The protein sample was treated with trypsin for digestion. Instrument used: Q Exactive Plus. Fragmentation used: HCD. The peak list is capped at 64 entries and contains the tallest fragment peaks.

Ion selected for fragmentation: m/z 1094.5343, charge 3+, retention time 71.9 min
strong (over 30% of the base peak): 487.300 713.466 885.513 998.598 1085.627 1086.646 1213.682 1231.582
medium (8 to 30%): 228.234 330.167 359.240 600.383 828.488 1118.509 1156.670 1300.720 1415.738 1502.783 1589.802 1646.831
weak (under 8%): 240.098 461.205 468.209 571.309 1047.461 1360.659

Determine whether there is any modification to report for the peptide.
The answer is no.

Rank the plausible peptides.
{"SLEMAEEKEAIEQFGSSDSGASLGDILGAALR": "firm, 99%"}

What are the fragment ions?
y(3) 359.24; y(5) 487.30; y(6) 600.38; y(7) 713.47; y(8) 828.49; y(9) 885.51; y(10) 998.60; y(11) 1085.63; y(12) 1156.67; y(13) 1213.68; y(14) 1300.72; y(15) 1415.74; y(16) 1502.78; y(17) 1589.80; y(18) 1646.83; b(3) 330.17; b(4) 461.21; b(9) 1047.46; b(10) 1118.51; b(11) 1231.58